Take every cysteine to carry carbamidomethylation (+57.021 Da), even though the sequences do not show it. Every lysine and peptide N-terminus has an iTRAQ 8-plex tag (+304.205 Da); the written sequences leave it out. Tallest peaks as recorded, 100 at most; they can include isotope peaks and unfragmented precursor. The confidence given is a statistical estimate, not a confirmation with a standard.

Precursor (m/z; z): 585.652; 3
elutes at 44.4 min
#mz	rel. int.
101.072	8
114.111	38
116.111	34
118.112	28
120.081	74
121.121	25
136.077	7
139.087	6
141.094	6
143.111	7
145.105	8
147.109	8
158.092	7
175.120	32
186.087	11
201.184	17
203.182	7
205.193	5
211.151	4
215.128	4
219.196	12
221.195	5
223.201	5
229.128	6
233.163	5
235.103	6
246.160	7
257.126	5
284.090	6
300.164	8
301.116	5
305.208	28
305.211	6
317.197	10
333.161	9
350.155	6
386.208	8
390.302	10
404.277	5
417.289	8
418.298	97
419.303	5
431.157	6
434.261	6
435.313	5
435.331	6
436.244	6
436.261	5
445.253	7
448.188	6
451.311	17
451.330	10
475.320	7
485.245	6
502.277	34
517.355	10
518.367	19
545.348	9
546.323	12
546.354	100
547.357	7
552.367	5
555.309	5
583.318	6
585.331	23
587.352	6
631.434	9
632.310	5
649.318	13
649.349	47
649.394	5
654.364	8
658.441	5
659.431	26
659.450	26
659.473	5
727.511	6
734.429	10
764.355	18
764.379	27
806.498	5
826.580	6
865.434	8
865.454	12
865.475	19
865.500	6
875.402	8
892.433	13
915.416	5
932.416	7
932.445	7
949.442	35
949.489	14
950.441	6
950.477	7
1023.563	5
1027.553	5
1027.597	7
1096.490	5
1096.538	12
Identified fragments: y1 (175.120); y2 (246.160); y3 (317.197); y4 (445.253); y5 (502.277); y6 (649.349); y7 (764.379); y8 (892.433); y9 (949.442); y10 (1096.538); b1 (418.298); b2 (546.354); b3 (659.431); b4 (806.498); y1-NH3 (158.092); y2-NH3 (229.128); y3-NH3 (300.164); y5-NH3 (485.245); y6-NH3 (632.310); y8-NH3 (875.402); y9-NH3 (932.416); a1 (390.302); a2 (518.367); a3 (631.434); internal GQ (186.087); internal GQA (257.126); internal GQD (301.116); internal FGQD (448.188); Imm-Q (101.072); reporter ion (114.111); reporter ion (116.111); reporter ion (118.112); reporter ion (121.121); b1+i (419.303); b2+i (547.357); y9+i (950.441)
Suggested sequence: LQLFGQDFGQAAR
Conf.: secure
Modifications: only the fixed ones
Theoretical neutral mass: 1753.9418 Da
Matched intensity: 54%
Bond coverage: 12 of 12
Organism: Felis catus
Residues the ladder does not order: none

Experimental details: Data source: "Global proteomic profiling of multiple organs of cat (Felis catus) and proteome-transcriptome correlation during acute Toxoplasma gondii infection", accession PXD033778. Biological source: Felis catus. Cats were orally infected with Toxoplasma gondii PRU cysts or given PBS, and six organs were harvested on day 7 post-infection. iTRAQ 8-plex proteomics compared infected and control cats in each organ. Sample details: time: 7 days post-infection. The peptides result from digestion with trypsin. Instrument for these spectra: TripleTOF 5600.